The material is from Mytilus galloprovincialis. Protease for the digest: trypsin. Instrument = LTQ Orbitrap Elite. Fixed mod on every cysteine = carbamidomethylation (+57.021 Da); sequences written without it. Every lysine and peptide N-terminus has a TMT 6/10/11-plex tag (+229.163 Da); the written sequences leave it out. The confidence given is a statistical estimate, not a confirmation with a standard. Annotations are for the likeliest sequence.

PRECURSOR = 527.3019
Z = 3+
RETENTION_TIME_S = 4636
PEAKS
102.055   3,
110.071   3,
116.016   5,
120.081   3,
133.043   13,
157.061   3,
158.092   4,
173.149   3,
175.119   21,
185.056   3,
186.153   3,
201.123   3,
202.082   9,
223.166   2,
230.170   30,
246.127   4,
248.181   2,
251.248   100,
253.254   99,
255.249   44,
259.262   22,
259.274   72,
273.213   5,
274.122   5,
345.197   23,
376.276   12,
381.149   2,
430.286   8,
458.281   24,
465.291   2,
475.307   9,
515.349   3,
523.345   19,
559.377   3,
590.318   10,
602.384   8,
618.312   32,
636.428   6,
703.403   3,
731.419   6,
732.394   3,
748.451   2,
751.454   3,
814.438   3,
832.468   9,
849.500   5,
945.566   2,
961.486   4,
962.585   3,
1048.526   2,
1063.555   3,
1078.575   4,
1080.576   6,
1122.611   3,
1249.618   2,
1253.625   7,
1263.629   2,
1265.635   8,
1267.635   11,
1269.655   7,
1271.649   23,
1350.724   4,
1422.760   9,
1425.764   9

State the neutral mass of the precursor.
From (m/z − 1.00728) × 3 we get 1578.884 Da.

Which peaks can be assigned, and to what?
175.119 = y1 +R | 748.451 = y4 +ESK | 849.500 = y5 +T | 962.585 = y6 +L | 1122.611 = y7 +C | 345.197 = b1 +D | 458.281 = b2 +L | 618.312 = b3 +C | 961.486 = b6 +LTE | 1048.526 = b7 +S | 158.092 = y1-NH3 | 515.349 = y2-NH3 | 602.384 = y3-NH3 | 731.419 = y4-NH3 | 832.468 = y5-NH3 | 814.438 = b5-H2O | 430.286 = a2 | 590.318 = a3 | 102.055 = Imm-E | 133.043 = Imm-C(cam) | 230.170 = cleaved tag

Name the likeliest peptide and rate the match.
1. DLCLTESKR - confident, 99%

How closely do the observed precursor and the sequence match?
m/z (calc) = 527.3008; error = +2.1 ppm.

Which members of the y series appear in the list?
y1, y4, y5, y6 and y7.

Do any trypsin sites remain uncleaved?
Count: 1. Location: after K8.

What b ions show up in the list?
b1, b2, b3, b6 and b7.